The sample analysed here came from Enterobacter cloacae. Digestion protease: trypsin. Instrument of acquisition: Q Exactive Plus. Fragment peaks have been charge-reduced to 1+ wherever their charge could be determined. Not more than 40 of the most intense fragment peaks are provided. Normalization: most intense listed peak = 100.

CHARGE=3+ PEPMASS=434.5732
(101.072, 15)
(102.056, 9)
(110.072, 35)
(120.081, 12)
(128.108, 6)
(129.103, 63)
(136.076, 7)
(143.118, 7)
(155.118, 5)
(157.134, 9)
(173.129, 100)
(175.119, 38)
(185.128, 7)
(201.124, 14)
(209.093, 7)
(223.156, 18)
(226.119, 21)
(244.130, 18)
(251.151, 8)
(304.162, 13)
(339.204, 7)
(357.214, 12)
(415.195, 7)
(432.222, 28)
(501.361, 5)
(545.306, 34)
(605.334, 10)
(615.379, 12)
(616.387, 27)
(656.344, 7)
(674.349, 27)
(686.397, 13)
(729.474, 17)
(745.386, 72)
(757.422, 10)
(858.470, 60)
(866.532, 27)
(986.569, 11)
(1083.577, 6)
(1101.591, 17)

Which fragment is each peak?
ion	m/z
Imm-Q	101.072
Imm-E	102.056
int. LA-CO	157.134
a2	173.129
y1	175.119
int. LA	185.128
b2	201.124
int. DK	244.130
y2	304.162
int. DKL	357.214
y3-NH3	415.195
y3	432.222
y4	545.306
y5-H2O	656.344
y5	674.349
y6	745.386
y7	858.470
y8	986.569
y9-H2O	1083.577
y9	1101.591

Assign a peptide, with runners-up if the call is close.
TVDKLAELQER
Reliability: almost certain

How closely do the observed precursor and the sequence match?
Since the calculated m/z is 434.5735, the error works out to -0.7 ppm.